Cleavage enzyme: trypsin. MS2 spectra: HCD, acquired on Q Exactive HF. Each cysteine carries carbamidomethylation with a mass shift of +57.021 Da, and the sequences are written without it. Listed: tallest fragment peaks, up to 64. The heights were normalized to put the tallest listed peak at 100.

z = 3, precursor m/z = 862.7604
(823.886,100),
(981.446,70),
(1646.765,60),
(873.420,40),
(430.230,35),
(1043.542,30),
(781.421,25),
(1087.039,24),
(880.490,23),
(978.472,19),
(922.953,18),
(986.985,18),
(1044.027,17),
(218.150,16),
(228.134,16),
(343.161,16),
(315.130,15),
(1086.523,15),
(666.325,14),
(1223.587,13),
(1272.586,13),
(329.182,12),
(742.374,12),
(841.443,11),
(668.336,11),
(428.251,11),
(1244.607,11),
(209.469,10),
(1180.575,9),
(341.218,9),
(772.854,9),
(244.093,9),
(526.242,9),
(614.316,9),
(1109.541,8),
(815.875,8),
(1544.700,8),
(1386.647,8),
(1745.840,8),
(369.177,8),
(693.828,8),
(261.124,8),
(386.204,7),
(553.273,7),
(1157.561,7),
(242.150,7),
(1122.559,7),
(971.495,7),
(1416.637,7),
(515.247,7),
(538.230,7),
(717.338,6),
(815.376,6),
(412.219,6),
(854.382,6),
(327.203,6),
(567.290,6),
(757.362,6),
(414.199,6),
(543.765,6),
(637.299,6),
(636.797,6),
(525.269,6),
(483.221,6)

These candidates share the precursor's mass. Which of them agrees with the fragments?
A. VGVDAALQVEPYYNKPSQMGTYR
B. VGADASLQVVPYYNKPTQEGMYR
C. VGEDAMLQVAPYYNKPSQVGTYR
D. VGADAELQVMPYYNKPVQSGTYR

B

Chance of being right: 99%
What each peak is: 228.134 [b3], 242.150 [int LQ], 244.093 [int GAD], 261.124 [int PY], 315.130 [int QEG], 327.203 [int QVV], 329.182 [int SLQ], 341.218 [int LQV], 343.161 [b4], 386.204 [a5], 414.199 [b5], 428.251 [int SLQV], 483.221 [b6-H2O], 526.242 [y4], 538.230 [int PYYN], 614.316 [b7], 666.325 [int PYYNK], 693.828 [y11^2+], 742.374 [b8], 815.376 [y13-NH3^2+], 815.875 [y13-NH3^2+ iso1], 823.886 [y13^2+], 841.443 [b9], 873.420 [y14^2+], 922.953 [y15^2+], 978.472 [y16-NH3^2+], 981.446 [y8], 986.985 [y16^2+], 1087.039 [y18^2+], 1109.541 [y9], 1122.559 [y19^2+], 1223.587 [y10], 1386.647 [y11], 1646.765 [y13], 1745.840 [y14]